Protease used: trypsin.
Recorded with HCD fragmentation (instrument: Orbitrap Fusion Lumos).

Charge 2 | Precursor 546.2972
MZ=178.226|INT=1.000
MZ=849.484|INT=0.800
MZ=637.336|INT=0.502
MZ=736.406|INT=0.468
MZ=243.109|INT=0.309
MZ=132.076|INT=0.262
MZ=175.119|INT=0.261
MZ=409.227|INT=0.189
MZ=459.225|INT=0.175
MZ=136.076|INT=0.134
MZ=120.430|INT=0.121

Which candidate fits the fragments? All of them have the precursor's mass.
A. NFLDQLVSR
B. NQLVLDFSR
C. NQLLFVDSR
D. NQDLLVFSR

B, that is, NQLVLDFSR. Looking at matched b and y ions, we get 1 for A, 6 for B, 4 for C and 4 for D.

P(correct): 0.99
Matched peaks: {"175.119": "y1", "409.227": "y3", "637.336": "y5", "736.406": "y6", "849.484": "y7", "243.109": "b2"}